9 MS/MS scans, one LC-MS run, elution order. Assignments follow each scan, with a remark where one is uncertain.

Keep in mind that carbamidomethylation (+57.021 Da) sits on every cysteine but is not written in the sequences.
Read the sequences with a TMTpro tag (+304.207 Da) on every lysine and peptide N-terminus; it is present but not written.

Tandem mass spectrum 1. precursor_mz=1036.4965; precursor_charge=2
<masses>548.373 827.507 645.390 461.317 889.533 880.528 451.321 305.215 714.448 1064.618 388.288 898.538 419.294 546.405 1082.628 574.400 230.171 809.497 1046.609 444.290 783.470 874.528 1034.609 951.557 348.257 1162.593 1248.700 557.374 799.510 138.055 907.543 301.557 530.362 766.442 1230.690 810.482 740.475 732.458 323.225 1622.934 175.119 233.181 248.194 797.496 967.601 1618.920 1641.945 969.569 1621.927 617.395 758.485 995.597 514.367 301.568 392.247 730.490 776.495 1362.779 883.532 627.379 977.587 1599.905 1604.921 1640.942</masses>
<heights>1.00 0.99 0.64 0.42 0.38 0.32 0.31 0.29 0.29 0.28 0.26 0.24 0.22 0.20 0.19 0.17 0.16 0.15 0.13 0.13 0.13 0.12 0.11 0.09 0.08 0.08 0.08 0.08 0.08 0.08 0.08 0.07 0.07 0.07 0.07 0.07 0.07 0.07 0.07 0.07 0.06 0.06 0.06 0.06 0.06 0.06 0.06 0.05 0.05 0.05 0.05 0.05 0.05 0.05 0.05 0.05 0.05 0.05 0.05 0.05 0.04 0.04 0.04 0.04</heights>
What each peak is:
305.22 → cleaved tag
451.32 → y1
461.32 → b1
530.36 → y2-H2O
546.41 → a2
548.37 → y2
557.37 → b2-NH3
574.40 → b2
617.40 → y3-H3PO4
714.45 → y4-H3PO4
730.49 → a4
740.48 → b4-H2O
758.49 → b4
827.51 → b5-H3PO4
995.60 → b7-H3PO4
1162.59 → b8-H3PO4
Top candidate: RLPSS(+79.97)PAS(+79.97)PS(+79.97)PK - probable, 90%
Elemental formula: C69[13C]14H143N18[15N]4O32P3 | Observed mass: 2070.978 Da

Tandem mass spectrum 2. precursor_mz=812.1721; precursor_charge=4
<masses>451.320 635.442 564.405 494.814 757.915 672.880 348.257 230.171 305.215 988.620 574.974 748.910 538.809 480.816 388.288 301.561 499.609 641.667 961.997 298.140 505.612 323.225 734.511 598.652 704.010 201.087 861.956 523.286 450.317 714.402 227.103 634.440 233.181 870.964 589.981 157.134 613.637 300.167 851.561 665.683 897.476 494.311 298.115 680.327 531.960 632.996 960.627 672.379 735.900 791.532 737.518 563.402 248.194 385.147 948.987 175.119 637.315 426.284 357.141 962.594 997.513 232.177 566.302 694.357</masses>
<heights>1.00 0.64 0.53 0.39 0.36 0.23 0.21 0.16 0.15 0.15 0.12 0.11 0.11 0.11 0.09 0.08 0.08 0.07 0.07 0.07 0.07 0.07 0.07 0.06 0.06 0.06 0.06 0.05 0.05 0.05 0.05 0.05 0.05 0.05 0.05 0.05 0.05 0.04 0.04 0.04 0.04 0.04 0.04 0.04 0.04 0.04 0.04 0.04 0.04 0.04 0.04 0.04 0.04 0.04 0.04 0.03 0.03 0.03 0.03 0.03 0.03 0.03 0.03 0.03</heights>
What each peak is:
201.09 → int(EA)
227.10 → int(PE)
298.14 → int(PEA)
305.22 → cleaved tag
357.14 → int(PGSD)
426.28 → b2^2
451.32 → y1
494.81 → b3^2
564.41 → y2
613.64 → b11^3
635.44 → y3
637.32 → b12^3
672.88 → b7^2
680.33 → b13^3
704.01 → b14^3
714.40 → b8-H2O^2
734.51 → y4
737.52 → b1
757.92 → b9-H3PO4^2
791.53 → y5
851.56 → b2
870.96 → b11-H3PO4^2
960.63 → a3
962.59 → y8
988.62 → b3
Top candidate: KNHPGSDTS(+79.97)PEAEASSGGGGVALK - possible, 55%; KNHPGSDT(+79.97)SPEAEASSGGGGVALK - possible, 40%
The doubt is over which residue is modified.
Observed mass: 3244.659 Da

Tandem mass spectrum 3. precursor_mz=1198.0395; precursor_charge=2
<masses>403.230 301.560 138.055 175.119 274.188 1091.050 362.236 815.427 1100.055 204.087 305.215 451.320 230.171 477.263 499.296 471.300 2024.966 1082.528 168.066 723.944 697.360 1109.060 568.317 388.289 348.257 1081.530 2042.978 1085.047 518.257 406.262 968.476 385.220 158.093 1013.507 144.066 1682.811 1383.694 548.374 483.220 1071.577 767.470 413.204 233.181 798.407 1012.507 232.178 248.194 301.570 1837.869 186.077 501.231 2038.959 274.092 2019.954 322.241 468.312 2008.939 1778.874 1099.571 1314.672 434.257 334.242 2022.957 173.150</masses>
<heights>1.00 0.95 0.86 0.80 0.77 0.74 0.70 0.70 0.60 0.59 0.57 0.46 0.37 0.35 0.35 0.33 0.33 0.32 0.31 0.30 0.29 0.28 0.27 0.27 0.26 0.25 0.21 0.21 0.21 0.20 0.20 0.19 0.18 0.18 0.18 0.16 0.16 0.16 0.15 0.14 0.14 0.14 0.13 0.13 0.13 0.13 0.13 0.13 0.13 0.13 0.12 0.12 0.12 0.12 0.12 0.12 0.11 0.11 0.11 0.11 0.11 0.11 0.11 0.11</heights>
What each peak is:
158.09 → y1-NH3
175.12 → y1
274.19 → y2
305.22 → cleaved tag
334.24 → a1
362.24 → b1
385.22 → y3-H2O
403.23 → y3
413.20 → int(PSID)
471.30 → a2
499.30 → b2
501.23 → y4-NH3
518.26 → y4
568.32 → b3-H3PO4
697.36 → b4-H3PO4
798.41 → b5-H3PO4
815.43 → y7
1012.51 → y9-H3PO4
1013.51 → y9-H3PO4 iso1
1099.57 → b8-H3PO4
Top candidate: GHS(+79.97)ETSTLSS(+79.97)QPSIDEVR as its M+1 isotope - possible, 50%; GHSET(+79.97)STLSS(+79.97)QPSIDEVR as its M+1 isotope - unlikely, 10%; GHSETSTLS(+79.97)S(+79.97)QPSIDEVR as its M+1 isotope - unlikely, 10%; GHSETS(+79.97)TLSS(+79.97)QPSIDEVR as its M+1 isotope - unlikely, 5%; something else - unlikely, 25%
The doubt is over which residue is modified.
Observed mass: 2394.064 Da (M+1 peak)

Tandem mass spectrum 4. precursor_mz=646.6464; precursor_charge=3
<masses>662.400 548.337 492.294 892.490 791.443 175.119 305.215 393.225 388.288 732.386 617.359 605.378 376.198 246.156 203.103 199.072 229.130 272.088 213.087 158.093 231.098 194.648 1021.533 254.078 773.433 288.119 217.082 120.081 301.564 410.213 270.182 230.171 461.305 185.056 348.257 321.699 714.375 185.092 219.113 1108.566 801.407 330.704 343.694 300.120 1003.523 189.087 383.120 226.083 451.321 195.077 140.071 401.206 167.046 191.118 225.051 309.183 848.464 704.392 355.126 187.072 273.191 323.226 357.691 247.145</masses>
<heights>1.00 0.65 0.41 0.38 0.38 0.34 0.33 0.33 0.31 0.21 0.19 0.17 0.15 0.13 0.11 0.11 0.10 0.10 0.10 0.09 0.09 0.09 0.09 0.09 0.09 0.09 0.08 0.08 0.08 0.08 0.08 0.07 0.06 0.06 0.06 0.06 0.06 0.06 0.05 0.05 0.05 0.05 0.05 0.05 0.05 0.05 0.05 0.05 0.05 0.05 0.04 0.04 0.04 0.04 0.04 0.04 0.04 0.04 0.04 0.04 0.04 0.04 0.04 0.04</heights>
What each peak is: nothing assigned
Top candidate: none found
Observed mass: 1936.917 Da

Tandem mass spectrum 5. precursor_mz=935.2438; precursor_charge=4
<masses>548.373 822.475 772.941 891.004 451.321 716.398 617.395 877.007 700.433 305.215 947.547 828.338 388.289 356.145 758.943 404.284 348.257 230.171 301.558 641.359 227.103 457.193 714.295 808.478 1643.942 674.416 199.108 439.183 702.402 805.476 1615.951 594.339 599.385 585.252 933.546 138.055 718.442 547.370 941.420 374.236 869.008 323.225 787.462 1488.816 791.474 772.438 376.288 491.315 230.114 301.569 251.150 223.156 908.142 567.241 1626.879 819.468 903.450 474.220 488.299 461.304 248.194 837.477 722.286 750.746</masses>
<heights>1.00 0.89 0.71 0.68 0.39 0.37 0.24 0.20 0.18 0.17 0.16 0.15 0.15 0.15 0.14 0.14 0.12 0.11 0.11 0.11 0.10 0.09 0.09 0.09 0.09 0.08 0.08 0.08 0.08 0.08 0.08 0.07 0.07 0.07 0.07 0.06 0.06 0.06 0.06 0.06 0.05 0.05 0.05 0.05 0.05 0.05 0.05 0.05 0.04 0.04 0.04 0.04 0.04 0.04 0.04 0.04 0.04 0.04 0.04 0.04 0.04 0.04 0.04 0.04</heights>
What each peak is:
199.11 → int(PE-CO)
223.16 → int(HI-CO)
227.10 → int(PE)
230.11 → int(TQ)
251.15 → int(HI)
305.22 → cleaved tag
356.15 → int(PEE)
376.29 → a1
404.28 → b1
451.32 → y1
457.19 → int(PEET)
488.30 → b6^2
491.32 → b2
548.37 → y2
585.25 → int(PEETQ)
594.34 → b14^3
617.40 → y3-H3PO4
714.30 → int(PEETQE)
716.40 → b11^2
718.44 → y4-H3PO4
772.94 → b12^2
805.48 → y5-H3PO4
822.48 → b13^2
891.00 → b14^2
903.45 → y5
947.55 → b15^2
1615.95 → a13
1643.94 → b13
Top candidate: VSIQSRPGSSQLVHIPEETQENISTS(+79.97)PK as its M+1 isotope - probable, 85%; something else - unlikely, 15%
Elemental formula: C145[13C]14H265N40[15N]4O56P | Observed mass: 3736.946 Da (M+1 peak)

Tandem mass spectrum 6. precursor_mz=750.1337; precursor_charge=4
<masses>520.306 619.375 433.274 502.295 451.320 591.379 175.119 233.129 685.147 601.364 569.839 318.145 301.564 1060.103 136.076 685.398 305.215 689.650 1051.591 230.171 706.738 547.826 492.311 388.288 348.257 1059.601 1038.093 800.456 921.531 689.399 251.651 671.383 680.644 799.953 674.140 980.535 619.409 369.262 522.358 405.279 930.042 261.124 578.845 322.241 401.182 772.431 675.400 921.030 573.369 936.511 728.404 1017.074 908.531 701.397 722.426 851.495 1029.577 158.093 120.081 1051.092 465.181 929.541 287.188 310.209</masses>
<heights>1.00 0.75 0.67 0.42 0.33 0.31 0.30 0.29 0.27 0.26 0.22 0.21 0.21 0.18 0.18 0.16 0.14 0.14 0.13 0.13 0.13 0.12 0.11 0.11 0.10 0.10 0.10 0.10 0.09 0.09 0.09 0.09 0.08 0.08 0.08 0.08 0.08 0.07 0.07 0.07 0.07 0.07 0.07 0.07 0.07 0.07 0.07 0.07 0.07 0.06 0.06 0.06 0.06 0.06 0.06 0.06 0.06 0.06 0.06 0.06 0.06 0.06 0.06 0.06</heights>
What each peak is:
136.08 → imm. Y
158.09 → y1-NH3
175.12 → y1
233.13 → int(PY-CO)
261.12 → int(PY)
305.22 → cleaved tag
318.15 → int(PYG)
369.26 → int(VIR)
405.28 → a1
433.27 → b1
465.18 → int(PYGM(+15.99))
492.31 → a2
502.30 → b2-H2O
520.31 → b2
569.84 → y10-H3PO4^2
591.38 → a3
601.36 → b3-H2O
619.38 → b3
671.38 → y6-H2O
689.40 → y6
772.43 → y7-H3PO4
936.51 → b6
Top candidate: QSVPYGM(+15.99)AAVIRS(+79.97)PLRT(+79.97)SINSLR as its M+1 isotope - unlikely, 35%; QSVPYGM(+15.99)AAVIRS(+79.97)PLRTS(+79.97)INSLR as its M+1 isotope - unlikely, 25%; QSVPYGM(+15.99)AAVIRS(+79.97)PLRTSINS(+79.97)LR as its M+1 isotope - unlikely, 25%; something else - unlikely, 15%
The doubt is over which residue is modified.
Observed mass: 2996.506 Da (M+1 peak)

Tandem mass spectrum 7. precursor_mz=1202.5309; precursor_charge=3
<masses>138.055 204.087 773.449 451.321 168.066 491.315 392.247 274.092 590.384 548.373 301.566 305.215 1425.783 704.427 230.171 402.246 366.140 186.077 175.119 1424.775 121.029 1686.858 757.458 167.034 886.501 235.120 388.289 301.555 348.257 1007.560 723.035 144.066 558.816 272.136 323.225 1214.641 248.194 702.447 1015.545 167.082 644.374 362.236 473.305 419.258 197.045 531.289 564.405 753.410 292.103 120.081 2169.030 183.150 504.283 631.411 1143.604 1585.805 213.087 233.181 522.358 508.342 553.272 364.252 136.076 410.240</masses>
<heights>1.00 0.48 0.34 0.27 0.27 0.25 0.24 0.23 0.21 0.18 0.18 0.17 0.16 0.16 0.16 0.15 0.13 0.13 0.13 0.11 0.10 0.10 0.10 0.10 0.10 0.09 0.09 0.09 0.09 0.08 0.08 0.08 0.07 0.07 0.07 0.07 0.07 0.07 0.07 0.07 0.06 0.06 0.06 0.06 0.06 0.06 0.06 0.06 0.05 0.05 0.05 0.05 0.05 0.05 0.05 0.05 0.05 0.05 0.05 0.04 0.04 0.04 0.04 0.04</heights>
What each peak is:
175.12 → y1
272.14 → y2-NH3
305.22 → cleaved tag
364.25 → a1
392.25 → b1
402.25 → y3
410.24 → int(PLAQ)
473.31 → b2-H2O
491.32 → b2
504.28 → b7-H3PO4^2
531.29 → y4
553.27 → b7^2
590.38 → b3
644.37 → y5
704.43 → b4
757.46 → y6
773.45 → b5-H3PO4
886.50 → y7
1007.56 → b7-H3PO4
1015.55 → y8
1143.60 → y9
1214.64 → y10
1424.78 → y12
1425.78 → y12 iso1
Top candidate: SVVNS(+79.97)PHHS(+79.97)TQS(+79.97)DTCPLAQEEILEINR - unlikely, 25%; SVVNS(+79.97)PHHS(+79.97)T(+79.97)QSDTCPLAQEEILEINR - unlikely, 20%; SVVNS(+79.97)PHHS(+79.97)TQSDT(+79.97)CPLAQEEILEINR - unlikely, 15%; SVVNS(+79.97)PHHST(+79.97)QS(+79.97)DTCPLAQEEILEINR - unlikely, 15%; something else - unlikely, 25%
The doubt is over which residue is modified.
Observed mass: 3604.571 Da

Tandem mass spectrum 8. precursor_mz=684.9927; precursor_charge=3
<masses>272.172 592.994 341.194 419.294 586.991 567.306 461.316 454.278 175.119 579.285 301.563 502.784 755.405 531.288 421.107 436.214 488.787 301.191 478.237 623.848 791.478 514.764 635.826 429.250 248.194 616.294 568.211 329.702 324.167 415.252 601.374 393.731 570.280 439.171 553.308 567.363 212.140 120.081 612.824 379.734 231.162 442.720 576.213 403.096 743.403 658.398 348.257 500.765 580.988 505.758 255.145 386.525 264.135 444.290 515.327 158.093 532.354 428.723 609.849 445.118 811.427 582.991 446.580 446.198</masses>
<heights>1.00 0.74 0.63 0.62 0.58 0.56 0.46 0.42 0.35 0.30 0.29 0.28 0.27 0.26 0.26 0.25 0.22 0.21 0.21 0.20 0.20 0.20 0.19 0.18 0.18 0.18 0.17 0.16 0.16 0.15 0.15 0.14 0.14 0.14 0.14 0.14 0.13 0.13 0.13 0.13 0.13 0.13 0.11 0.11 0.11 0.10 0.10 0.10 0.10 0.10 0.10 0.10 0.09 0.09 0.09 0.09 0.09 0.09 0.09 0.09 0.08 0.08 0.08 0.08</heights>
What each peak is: nothing assigned
Top candidate: unidentified
Observed mass: 2051.956 Da

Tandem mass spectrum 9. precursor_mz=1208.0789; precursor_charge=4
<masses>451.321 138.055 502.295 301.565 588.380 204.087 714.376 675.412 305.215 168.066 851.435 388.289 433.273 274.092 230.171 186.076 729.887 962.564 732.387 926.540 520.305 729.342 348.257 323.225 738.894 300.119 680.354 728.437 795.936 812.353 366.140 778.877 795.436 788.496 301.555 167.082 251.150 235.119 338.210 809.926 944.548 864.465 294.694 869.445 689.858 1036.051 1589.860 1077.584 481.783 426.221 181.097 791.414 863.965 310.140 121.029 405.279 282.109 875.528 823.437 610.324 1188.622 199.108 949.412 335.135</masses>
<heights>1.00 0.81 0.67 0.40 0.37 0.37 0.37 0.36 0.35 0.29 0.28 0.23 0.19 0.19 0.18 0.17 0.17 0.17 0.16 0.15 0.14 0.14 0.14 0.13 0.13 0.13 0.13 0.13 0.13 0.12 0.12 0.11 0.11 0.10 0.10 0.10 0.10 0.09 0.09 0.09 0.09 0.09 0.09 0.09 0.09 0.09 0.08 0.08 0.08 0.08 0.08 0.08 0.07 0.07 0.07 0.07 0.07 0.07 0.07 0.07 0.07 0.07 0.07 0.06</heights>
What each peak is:
181.10 → int(PT-H2O)
199.11 → int(PT)
235.12 → int(HP)
251.15 → int(LH)
282.11 → int(PSD-H2O)
294.69 → y2^2
300.12 → int(PSD)
305.22 → cleaved tag
338.21 → y3^2
405.28 → a1
426.22 → b5-H3PO4^2
433.27 → b1
451.32 → y1
481.78 → y6^2
502.30 → b2-H3PO4
588.38 → y2
610.32 → b9-H3PO4^2
675.41 → y3
680.35 → b16^3
714.38 → b4-H3PO4
729.34 → b11-H2O^2
738.89 → b12-H3PO4^2
778.88 → b12-H2O^2
788.50 → y4
795.44 → b13-H3PO4^2
795.94 → b13-H3PO4^2 iso1
812.35 → b4
851.44 → b5-H3PO4
863.97 → b14-H3PO4^2
864.47 → b14-H3PO4^2 iso1
875.53 → y5
944.55 → y6-H2O
949.41 → b5
962.56 → y6
1077.58 → y7
1188.62 → y8-NH3
1589.86 → b13-H3PO4
Top candidate: QS(+79.97)PDHPTLGASVLHITENGPTEVDYS(+79.97)PSDIQDSSLSHK as its M+2 isotope - possible, 40%; QS(+79.97)PDHPTLGASVLHITENGPTEVDYSPS(+79.97)DIQDSSLSHK as its M+2 isotope - unlikely, 15%; QS(+79.97)PDHPTLGASVLHIT(+79.97)ENGPTEVDYSPSDIQDSSLSHK as its M+2 isotope - unlikely, 10%; QS(+79.97)PDHPTLGASVLHITENGPTEVDY(+79.97)SPSDIQDSSLSHK as its M+2 isotope - unlikely, 10%; something else - unlikely, 25%
The doubt is over which residue is modified.
Observed mass: 4828.286 Da (M+2 peak)

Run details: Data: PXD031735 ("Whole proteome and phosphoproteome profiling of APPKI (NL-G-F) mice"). Biological source: Mus musculus. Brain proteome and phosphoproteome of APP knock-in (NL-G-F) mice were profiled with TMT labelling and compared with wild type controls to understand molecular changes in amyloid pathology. Sample details: material: brain. Proteins were subjected to digestion with trypsin. Setup: Q Exactive HF, HCD.